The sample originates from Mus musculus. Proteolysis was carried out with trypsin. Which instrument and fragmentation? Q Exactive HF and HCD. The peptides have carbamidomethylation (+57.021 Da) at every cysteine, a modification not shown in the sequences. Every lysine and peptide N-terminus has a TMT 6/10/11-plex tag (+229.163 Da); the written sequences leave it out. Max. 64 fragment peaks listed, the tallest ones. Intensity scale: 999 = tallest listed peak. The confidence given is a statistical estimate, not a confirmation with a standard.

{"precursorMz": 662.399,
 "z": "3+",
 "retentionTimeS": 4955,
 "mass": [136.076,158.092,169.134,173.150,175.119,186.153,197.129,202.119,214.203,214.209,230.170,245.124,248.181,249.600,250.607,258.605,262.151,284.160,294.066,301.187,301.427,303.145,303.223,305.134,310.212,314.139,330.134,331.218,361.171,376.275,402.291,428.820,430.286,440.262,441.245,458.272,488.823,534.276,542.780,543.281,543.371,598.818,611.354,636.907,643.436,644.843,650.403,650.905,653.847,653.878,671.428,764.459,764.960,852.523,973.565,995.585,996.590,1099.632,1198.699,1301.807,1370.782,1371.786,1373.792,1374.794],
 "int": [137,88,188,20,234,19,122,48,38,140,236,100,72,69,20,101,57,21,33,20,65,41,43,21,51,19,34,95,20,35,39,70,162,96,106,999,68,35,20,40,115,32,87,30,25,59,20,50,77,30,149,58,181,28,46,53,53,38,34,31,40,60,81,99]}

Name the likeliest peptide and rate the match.
TVLQYRPVLIDPVSR, 99%

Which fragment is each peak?
y1: 175.12
y2: 262.15
y4: 458.27
y9: 995.59
b1: 331.22
b2: 430.29
b3: 543.37
b4: 671.43
b9²⁺: 650.40
b11²⁺: 764.46
y1-NH3: 158.09
y2-NH3: 245.12
y4-H2O: 440.26
y4-NH3: 441.25
b6-NH3: 973.57
a1: 303.22
a2: 402.29
a4: 643.44
PV-CO internal: 169.13
PV internal: 197.13
PVS internal: 284.16
PVL internal: 310.21
immonium Y: 136.08
tag ion: 230.17
y9 M+1: 996.59